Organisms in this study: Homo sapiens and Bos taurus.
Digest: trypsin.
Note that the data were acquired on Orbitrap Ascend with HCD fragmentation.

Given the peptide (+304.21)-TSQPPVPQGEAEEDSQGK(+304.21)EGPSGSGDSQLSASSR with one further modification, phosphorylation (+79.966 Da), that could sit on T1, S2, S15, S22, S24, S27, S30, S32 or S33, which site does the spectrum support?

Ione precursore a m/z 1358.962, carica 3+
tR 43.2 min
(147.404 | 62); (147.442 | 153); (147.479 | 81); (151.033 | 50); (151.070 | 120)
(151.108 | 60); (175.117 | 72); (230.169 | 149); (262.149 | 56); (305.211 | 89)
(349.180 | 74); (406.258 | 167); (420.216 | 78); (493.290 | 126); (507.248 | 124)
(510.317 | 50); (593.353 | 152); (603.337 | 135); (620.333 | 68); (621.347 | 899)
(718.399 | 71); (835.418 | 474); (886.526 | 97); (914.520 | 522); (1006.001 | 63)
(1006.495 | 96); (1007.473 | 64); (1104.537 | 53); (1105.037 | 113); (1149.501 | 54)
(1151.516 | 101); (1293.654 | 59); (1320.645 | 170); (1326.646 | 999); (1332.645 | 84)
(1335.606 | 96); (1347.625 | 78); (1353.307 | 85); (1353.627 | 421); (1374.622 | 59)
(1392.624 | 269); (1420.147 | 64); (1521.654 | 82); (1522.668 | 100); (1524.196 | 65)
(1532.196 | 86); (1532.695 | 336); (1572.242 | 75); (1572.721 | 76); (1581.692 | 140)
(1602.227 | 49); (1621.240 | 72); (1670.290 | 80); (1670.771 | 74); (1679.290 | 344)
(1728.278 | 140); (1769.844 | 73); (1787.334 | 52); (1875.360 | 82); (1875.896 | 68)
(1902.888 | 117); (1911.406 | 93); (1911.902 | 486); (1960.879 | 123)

The evidence from y(14) at 1335.606, y(15) at 1392.624 and y(16) at 1521.654 fits S15 and not S22. For y(12) at 1151.516, y(14) at 1335.606 and y(15) at 1392.624, S15 gives a match and placement on S24 gives none. Take y(8) at 835.418, y(12) at 1151.516 and y(15) at 1392.624: this evidence fits S15 and not S27. The modification is on S15: (+304.21)-TSQPPVPQGEAEEDS(+79.97)QGK(+304.21)EGPSGSGDSQLSASSR.

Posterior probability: 99%
Ion assignments:
175.117 → y(1)
262.149 → y(2)
349.180 → y(3)
420.216 → y(4)
507.248 → y(5)
620.333 → y(6)
835.418 → y(8)
1007.473 → y(10)
1151.516 → y(12)
1335.606 → y(14)
1392.624 → y(15)
1521.654 → y(16)
1006.001 → y(18)++
406.258 → b(1)
493.290 → b(2)
621.347 → b(3)
718.399 → b(4)
914.520 → b(6)
1769.844 → b(14)
1728.278 → b(28)++
1374.622 → y(15)-H2O
1104.537 → y(20)-H3PO4++
1532.196 → y(28)-H3PO4++
603.337 → b(3)-H2O
1679.290 → b(28)-H3PO4++
593.353 → a(3)
886.526 → a(6)
305.211 → cleaved tag
1006.495 → y(18)++ isotope
1105.037 → y(20)-H3PO4++ isotope
1522.668 → y(16) isotope